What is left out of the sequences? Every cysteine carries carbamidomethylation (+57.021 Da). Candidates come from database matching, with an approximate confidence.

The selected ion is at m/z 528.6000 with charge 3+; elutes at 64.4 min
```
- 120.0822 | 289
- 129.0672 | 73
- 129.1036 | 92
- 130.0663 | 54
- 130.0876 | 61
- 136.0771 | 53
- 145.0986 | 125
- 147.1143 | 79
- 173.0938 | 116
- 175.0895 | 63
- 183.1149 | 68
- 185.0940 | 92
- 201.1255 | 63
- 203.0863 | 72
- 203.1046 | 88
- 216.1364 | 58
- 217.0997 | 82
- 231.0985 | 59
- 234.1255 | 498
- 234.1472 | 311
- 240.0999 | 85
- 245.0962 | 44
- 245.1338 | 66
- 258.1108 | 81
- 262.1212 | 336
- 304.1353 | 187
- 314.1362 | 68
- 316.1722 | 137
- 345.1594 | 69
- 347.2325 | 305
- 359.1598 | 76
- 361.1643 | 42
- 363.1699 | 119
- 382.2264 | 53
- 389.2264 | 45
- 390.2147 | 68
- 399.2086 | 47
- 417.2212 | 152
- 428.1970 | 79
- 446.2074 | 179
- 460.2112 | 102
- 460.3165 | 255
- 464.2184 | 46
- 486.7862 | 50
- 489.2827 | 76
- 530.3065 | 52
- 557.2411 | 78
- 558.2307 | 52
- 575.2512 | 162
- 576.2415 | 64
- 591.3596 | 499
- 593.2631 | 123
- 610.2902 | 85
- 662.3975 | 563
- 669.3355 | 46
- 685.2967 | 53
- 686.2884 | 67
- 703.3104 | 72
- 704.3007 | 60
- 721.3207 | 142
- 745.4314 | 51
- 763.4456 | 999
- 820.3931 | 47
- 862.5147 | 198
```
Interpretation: NFTTEQVTAMLLSK picked at isotope +1
Match confidence: strong
Mods: none; Calculated monoisotopic mass: 1581.8072 Da; Share of listed intensity explained: 86%; Bonds covered: 12 of 13; Protein: Heat shock 70 kDa protein 4 (HSPA4, P34932); Location: 111-124; Organism: Homo sapiens; Precursor neutral mass: 1582.778 Da (M+1 peak); Residues whose order the peaks leave open: N1-F2
Peak identities: 763.4456: y7; 662.3975: y6; 591.3596: y5; 234.1255: a2; 262.1212: b2; 234.1472: y2; 347.2325: y3; 120.0822: Imm-F; 460.3165: y4; 862.5147: y8; 304.1353: internal TAM; 446.2074: b4-H2O; 575.2512: b5-H2O; 417.2212: internal TAML; 721.3207: b6; 316.1722: internal AML; 145.0986: internal TA-CO; 593.2631: b5; 363.1699: b3; 173.0938: internal TA; 460.2112: internal TTEQ; 185.0940: internal TT-H2O; 129.1036: y1-H2O; 203.1046: internal TT; 240.0999: internal EQ-H2O; 258.1108: internal EQ; 147.1143: y1; 359.1598: internal TEQ; 203.0863: internal AM; 703.3104: b6-H2O; 345.1594: b3-H2O; 183.1149: internal VT-H2O; 245.1338: internal ML; 576.2415: b5-NH3; 201.1255: internal VT; 130.0876: y1-NH3; 704.3007: b6-NH3; 231.0985: internal TE; 216.1364: y2-H2O; 382.2264: y7++; 745.4314: y7-H2O; 486.7862: y9-H2O++; 820.3931: b7; 464.2184: b4; 245.0962: b2-NH3

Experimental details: Species of origin: Homo sapiens. The proteins were cleaved with trypsin. Fragmentation = HCD.